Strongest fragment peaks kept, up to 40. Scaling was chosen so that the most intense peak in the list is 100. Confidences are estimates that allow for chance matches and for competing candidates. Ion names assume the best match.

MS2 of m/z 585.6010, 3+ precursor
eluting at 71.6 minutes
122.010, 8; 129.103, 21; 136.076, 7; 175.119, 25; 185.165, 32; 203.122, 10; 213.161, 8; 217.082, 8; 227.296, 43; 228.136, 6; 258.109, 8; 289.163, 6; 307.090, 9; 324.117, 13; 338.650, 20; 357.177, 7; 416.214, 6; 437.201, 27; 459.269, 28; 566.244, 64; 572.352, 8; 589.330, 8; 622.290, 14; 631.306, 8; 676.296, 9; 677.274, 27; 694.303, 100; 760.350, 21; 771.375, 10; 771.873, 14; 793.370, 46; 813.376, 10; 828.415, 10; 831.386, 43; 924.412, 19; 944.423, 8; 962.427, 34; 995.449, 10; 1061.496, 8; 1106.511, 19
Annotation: 175.12 is y1 +R, 324.12 is y2 +C(+45.99), 437.20 is y3 +I, 566.24 is y4 +E, 694.30 is y5 +Q, 793.37 is y6 +V, 924.41 is y7 +M, 995.45 is y8 +A, 416.21 is b4, 631.31 is b6 +QS, 760.35 is b7 +E, 831.39 is b8 +A, 962.43 is b9 +M, 1061.50 is b10 +V, 307.09 is y2-17, 676.30 is y5-18, 677.27 is y5-17, 338.65 is y5-18^2+, 813.38 is b8-18, 944.42 is b9-18, 217.08 is internal-SE, 228.14 is internal-VQ, 258.11 is internal-EQ, 357.18 is internal-VQE
Best candidate: SKAEQSEAMVQEIC(+45.99)R, 0.98
Modifications: methylthio (MMTS) blocking on C14
Calculated monoisotopic mass: 1753.7797 Da
Mass error: +0.8 ppm
Measured neutral mass: 1753.781 Da
Order not shown by the fragments: S1-E4, Q5-S6

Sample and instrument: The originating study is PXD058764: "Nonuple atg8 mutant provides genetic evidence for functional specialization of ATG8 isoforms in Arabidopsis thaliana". Sample from Arabidopsis thaliana. Digestion of the proteins employed trypsin. Setup: Orbitrap Exploris 480, HCD.